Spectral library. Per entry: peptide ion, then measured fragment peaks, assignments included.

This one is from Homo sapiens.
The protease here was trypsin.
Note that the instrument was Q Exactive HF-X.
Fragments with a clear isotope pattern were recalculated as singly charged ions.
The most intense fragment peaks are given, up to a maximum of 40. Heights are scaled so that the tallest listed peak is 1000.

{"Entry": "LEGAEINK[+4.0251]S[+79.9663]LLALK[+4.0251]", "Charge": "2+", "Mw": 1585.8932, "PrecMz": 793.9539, "m_z": [215.139, 243.134, 258.109, 264.222, 300.156, 335.259, 343.198, 371.193, 448.343, 500.236, 560.166, 561.429, 630.451, 726.476, 728.420, 762.573, 837.530, 859.476, 869.512, 876.614, 934.575, 974.591, 983.588, 989.701, 1041.588, 1087.670, 1096.663, 1118.739, 1154.668, 1225.710, 1246.799, 1338.801, 1344.776, 1357.827, 1375.845, 1470.919, 1473.838, 1488.926, 1506.932, 1586.910], "h": [140, 112, 48, 134, 114, 135, 49, 58, 44, 72, 74, 49, 133, 49, 48, 48, 40, 38, 40, 151, 96, 51, 43, 110, 108, 51, 35, 96, 42, 107, 400, 45, 109, 46, 112, 79, 44, 1000, 56, 334], "label": ["a2+", "b2+", "int EGA", "y2+", "b3+", "y3+", "a4+", "b4+", "y4+", "b5+", "", "y5+", "y6-H3PO4+", "", "y6+", "y7-H3PO4+", "", "b8+", "", "y8-H3PO4+", "", "y8+", "", "y9-H3PO4+", "b10-H3PO4+", "y9+", "", "y10-H3PO4+", "b11-H3PO4+", "b12-H3PO4+", "y12-H3PO4+", "b13-H3PO4+", "y12+", "", "y13-H3PO4+", "", "", "", "", "parent+"]}
Estimated confidence: very strong, 99%

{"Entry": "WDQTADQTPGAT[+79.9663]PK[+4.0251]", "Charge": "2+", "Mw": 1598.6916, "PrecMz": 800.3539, "m_z": [201.124, 248.191, 275.172, 285.087, 302.114, 309.155, 430.168, 445.277, 502.299, 534.310, 556.341, 557.264, 641.827, 649.368, 654.318, 724.328, 755.365, 762.424, 849.459, 866.397, 900.476, 924.484, 945.490, 971.515, 980.433, 998.450, 1011.517, 1047.556, 1051.480, 1068.484, 1072.549, 1144.608, 1170.536, 1213.629, 1280.585, 1282.649, 1300.664, 1457.755, 1465.744, 1482.754], "h": [102, 136, 105, 111, 121, 96, 90, 151, 1000, 127, 117, 101, 94, 518, 520, 90, 211, 187, 117, 119, 154, 114, 127, 111, 115, 434, 99, 391, 107, 238, 101, 604, 154, 92, 106, 317, 184, 370, 130, 254], "label": ["", "y2+", "", "", "b2+", "", "b3+", "", "", "", "y6-H3PO4+", "y5+", "", "", "y6+", "", "y7+", "", "", "y8-NH3+", "y9-H3PO4+", "", "", "y10-H3PO4+", "y9-H2O+", "y9+", "", "", "y10-H2O+", "", "y11-H3PO4+", "", "y11+", "", "y12-H2O+", "", "", "", "", ""]}
Estimated confidence: very strong, 99%